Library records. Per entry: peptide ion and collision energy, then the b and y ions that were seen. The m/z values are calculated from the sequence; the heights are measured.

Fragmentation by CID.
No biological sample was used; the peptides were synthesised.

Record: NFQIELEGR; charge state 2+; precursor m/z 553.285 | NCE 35
175.119 34 y1
232.140 185 y2
262.119 254 b2
302.158 1 y5²⁺
358.701 3 y6²⁺
361.183 229 y3
390.177 437 b3
422.730 128 y7²⁺
474.267 269 y4
496.264 210 y8²⁺
503.261 402 b4
603.310 746 y5
632.304 154 b5
716.394 872 y6
745.388 138 b6
844.452 999 y7
874.430 162 b7
931.452 25 b8
991.521 5 y8

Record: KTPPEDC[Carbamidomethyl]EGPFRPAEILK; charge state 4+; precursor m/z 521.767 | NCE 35
164.105 1 b3²⁺
187.144 4 y3²⁺
212.631 60 b4²⁺
230.150 220 b2
251.665 9 y4²⁺
260.197 19 y2
276.176 26 y7³⁺
277.153 101 b5²⁺
287.184 4 y5²⁺
325.199 19 y8³⁺
327.203 67 b3
334.666 78 b6²⁺
335.710 39 y6²⁺
357.550 102 y9³⁺
373.281 14 y3
376.557 124 y10³⁺
413.761 78 y7²⁺
414.681 267 b7²⁺
419.571 31 y11³⁺
472.219 31 b12³⁺
472.915 343 y12³⁺
479.203 240 b8²⁺
487.295 45 y8²⁺
502.324 88 y4
504.570 183 b13³⁺
507.713 233 b9²⁺
511.257 489 y13³⁺
535.821 402 y9²⁺
553.298 145 b5
554.271 53 y14³⁺
556.240 8 b10²⁺
564.332 788 y10²⁺
571.263 14 b15³⁺
573.361 16 y5
586.622 171 y15³⁺
618.973 851 y16³⁺
628.854 999 y11²⁺
629.774 150 b11²⁺
652.656 29 y17³⁺
668.325 168 b6
670.413 41 y6
708.869 388 y12²⁺
756.351 2 b13²⁺
766.382 409 y13²⁺
791.870 4 b14²⁺
826.515 5 y7
828.356 32 b7
830.904 32 y14²⁺
856.391 28 b15²⁺
879.430 3 y15²⁺
957.398 13 b8
969.475 1 b17²⁺
978.480 2 y17²⁺
1014.420 7 b9

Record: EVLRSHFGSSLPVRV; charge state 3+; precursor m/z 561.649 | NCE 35
187.132 1 y3²⁺
229.118 15 b2
235.658 40 y4²⁺
274.187 12 y2
292.200 16 y5²⁺
293.171 7 b5²⁺
342.202 3 b3
361.701 102 b6²⁺
373.256 21 y3
379.232 7 y7²⁺
435.235 247 b7²⁺
463.746 183 b8²⁺
470.309 999 y4
481.277 103 y9²⁺
498.303 198 b4
507.262 184 b9²⁺
549.806 731 y10²⁺
550.778 119 b10²⁺
583.393 141 y5
585.336 33 b5
593.322 140 y11²⁺
607.320 140 b11²⁺
655.846 5 b12²⁺
670.425 195 y6
671.373 126 y12²⁺
705.380 72 b13²⁺
722.394 380 b6
727.915 252 y13²⁺
757.457 190 y7
777.449 13 y14²⁺
783.431 17 b14²⁺
814.478 425 y8
869.463 11 b7
926.484 8 b8
961.547 77 y9
1013.516 3 b9
1098.605 1 y10
1100.548 2 b10
1185.637 1 y11
1213.632 7 b11

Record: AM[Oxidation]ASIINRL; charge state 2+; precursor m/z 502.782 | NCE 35
219.080 354 b2
258.169 4 y4²⁺
288.203 93 y2
290.117 256 b3
358.227 7 y6²⁺
377.149 136 b4
393.745 10 y7²⁺
402.246 434 y3
437.234 562 b8²⁺
467.263 139 y8²⁺
490.233 184 b5
515.330 992 y4
603.317 91 b6
628.414 365 y5
715.446 546 y6
717.360 29 b7
786.483 999 y7
873.461 11 b8
933.519 1 y8

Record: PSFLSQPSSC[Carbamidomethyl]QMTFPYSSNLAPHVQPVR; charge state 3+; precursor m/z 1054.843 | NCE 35
332.160 13 b3
371.240 32 y3
416.743 58 y7²⁺
445.245 29 b4
452.262 12 y8²⁺
499.299 48 y4
508.804 3 y9²⁺
532.277 21 b5
565.825 3 y10²⁺
598.367 25 y5
609.341 10 y11²⁺
652.857 22 y12²⁺
660.335 108 b6
734.389 11 y13²⁺
735.426 17 y6
757.388 7 b7
782.915 165 y14²⁺
832.479 259 y7
844.420 11 b8
856.449 55 y15²⁺
903.516 96 y8
906.973 28 y16²⁺
931.452 7 b9
972.493 10 y17²⁺
1016.600 17 y9
1036.523 30 y18²⁺
1091.483 4 b10
1116.538 37 y19²⁺
1130.643 66 y10
1203.570 28 y21²⁺
1217.675 19 y11
1219.541 16 b11
1252.096 999 y22²⁺
1283.080 17 b23²⁺
1304.707 24 y12
1316.126 77 y23²⁺
1332.615 68 b24²⁺
1350.582 28 b12
1359.642 200 y24²⁺
1396.644 15 b25²⁺
1416.184 20 y25²⁺
1445.170 4 b26²⁺
1451.629 28 b13
1467.770 8 y13
1489.718 16 y26²⁺
1494.705 3 b27²⁺
1564.823 80 y14
1598.698 57 b14
1695.750 1 b15
1711.891 13 y15
1812.939 4 y16
1858.814 5 b16
1943.980 1 y17
1945.846 1 b17

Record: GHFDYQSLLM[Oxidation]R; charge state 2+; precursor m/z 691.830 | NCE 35
195.088 69 b2
318.181 11 y5²⁺
322.154 80 y2
342.156 236 b3
382.210 2 y6²⁺
418.172 4 b7²⁺
435.238 150 y3
457.183 176 b4
474.714 7 b8²⁺
521.255 15 y8²⁺
531.256 6 b9²⁺
548.323 91 y4
594.790 9 y9²⁺
620.246 226 b5
635.354 336 y5
663.319 117 y10²⁺
748.305 228 b6
763.413 292 y6
835.337 68 b7
926.476 325 y7
948.421 123 b8
1041.503 594 y8
1061.505 103 b9
1188.572 999 y9
1208.541 69 b10

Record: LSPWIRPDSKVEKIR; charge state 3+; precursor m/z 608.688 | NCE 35
175.119 3 y1
201.123 29 b2
273.174 1 y4²⁺
288.203 7 y2
298.176 1 b3
322.708 29 y5²⁺
377.224 3 b6²⁺
386.756 12 y6²⁺
416.298 36 y3
430.272 678 y7²⁺
483.264 4 b8²⁺
484.255 6 b4
536.311 138 y9²⁺
545.341 68 y4
597.340 17 b5
614.362 18 y10²⁺
640.362 24 b11²⁺
644.409 110 y5
670.904 68 y11²⁺
704.883 10 b12²⁺
753.441 12 b6
763.944 126 y12²⁺
768.930 17 b13²⁺
772.504 6 y6
812.470 999 y13²⁺
825.472 21 b14²⁺
850.493 2 b7
855.986 83 y14²⁺
859.536 18 y7
965.520 145 b8
974.563 1 y8
1052.552 2 b9
1071.616 6 y9
1180.647 5 b10

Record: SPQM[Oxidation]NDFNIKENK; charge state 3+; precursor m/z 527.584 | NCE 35
185.092 121 b2
259.650 29 y4²⁺
261.156 333 y2
313.151 43 b3
316.192 61 y5²⁺
373.214 168 y6²⁺
390.198 75 y3
446.748 993 y7²⁺
460.186 999 b4
504.261 226 y8²⁺
518.293 873 y4
561.283 262 y9²⁺
574.229 1 b5
596.277 35 b10²⁺
631.377 112 y5
634.801 477 y10²⁺
660.798 497 b11²⁺
689.256 737 b6
698.830 588 y11²⁺
717.820 161 b12²⁺
745.420 119 y6
747.356 98 y12²⁺
836.324 45 b7
892.489 37 y7
950.367 64 b8
1007.516 9 y8
1063.451 83 b9
1121.559 11 y9
1191.546 8 b10

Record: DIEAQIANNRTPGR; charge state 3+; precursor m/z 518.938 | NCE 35
165.100 1 y3²⁺
175.119 6 y1
229.118 91 b2
232.140 1 y2
293.675 6 y5²⁺
329.193 12 y3
350.696 22 y6²⁺
358.161 42 b3
407.718 87 y7²⁺
429.198 38 b4
430.241 23 y4
443.236 151 y8²⁺
499.778 130 y9²⁺
557.257 16 b5
563.807 184 y10²⁺
586.342 3 y5
599.326 276 y11²⁺
613.810 14 b11²⁺
662.336 5 b12²⁺
663.847 999 y12²⁺
670.341 42 b6
700.385 3 y6
720.389 3 y13²⁺
741.378 24 b7
814.428 1 y7
855.421 4 b8
969.464 1 b9

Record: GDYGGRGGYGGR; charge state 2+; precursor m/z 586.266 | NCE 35
173.056 2 b2
175.119 18 y1
232.140 7 y2
283.638 1 y6²⁺
289.162 31 y3
303.635 2 b6²⁺
332.146 3 b7²⁺
336.119 10 b3
360.657 2 b8²⁺
361.688 9 y7²⁺
390.199 19 y8²⁺
418.710 22 y9²⁺
442.188 1 b9²⁺
450.162 8 b5
452.225 31 y4
500.241 999 y10²⁺
509.247 65 y5
557.755 16 y11²⁺
566.268 320 y6
606.263 64 b6
663.284 18 b7
720.306 29 b8
722.369 2 y7
779.391 5 y8
836.412 4 y9
883.369 43 b9
940.391 35 b10
997.412 83 b11
999.476 4 y10